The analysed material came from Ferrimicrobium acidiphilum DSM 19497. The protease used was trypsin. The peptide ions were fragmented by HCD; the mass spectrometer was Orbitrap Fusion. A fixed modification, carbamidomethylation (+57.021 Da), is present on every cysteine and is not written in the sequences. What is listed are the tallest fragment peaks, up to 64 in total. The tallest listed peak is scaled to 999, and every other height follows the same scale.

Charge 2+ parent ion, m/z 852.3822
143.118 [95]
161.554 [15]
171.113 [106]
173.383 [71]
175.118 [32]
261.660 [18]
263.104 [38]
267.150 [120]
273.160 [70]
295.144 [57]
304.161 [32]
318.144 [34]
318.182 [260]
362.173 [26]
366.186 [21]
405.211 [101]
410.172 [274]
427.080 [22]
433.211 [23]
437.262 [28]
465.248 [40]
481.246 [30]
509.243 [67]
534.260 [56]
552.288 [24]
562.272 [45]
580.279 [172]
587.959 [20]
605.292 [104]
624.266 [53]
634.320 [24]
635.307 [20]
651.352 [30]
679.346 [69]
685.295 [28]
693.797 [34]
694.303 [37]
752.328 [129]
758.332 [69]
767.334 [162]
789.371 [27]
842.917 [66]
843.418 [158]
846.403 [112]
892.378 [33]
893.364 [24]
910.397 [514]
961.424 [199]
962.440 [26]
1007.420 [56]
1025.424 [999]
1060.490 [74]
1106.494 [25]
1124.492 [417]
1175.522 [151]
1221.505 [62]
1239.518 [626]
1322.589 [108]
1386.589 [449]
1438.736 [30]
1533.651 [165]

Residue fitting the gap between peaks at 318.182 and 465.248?
It works out to 147.066, which fits phenylalanine (F) (residue mass 147.068).

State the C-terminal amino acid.
R = arginine.

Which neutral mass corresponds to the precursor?
1702.750 Da, i.e. (m/z − 1.00728) × 2.

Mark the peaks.
175.118 y1+
304.161 y2+
405.211 y3+
605.292 y5+
752.328 y6+
910.397 y8+
1025.424 y9+
1124.492 y10+
1239.518 y11+
1386.589 y12+
693.797 y12++
1533.651 y13+
767.334 y13++
171.113 b2+
318.182 b3+
465.248 b4+
580.279 b5+
679.346 b6+
789.371 y7-CH4SO+
846.403 y8-CH4SO+
892.378 y8-H2O+
893.364 y8-NH3+
961.424 y9-CH4SO+
1007.420 y9-H2O+
1060.490 y10-CH4SO+
1175.522 y11-CH4SO+
1221.505 y11-H2O+
1322.589 y12-CH4SO+
758.332 y13-H2O++
562.272 b5-H2O+
143.118 a2+
651.352 a6+
263.104 int(FD)
267.150 int(FF-CO)
295.144 int(FF)
362.173 int(FDV)
410.172 int(FFD)
509.243 int(VFFD)
694.303 y12++ isotope

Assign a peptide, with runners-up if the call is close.
AVFFDVDGTM[+15.9949]AETER
Certainty: almost certain

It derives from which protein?
Phosphorylated carbohydrates phosphatase (FEAC_25140, A0A0D8FU21), residues 5 to 19.

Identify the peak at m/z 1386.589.
At m/z 1386.589: y12+, corresponding to the last 12 residues (FDVDGTMAETER), charge 1+.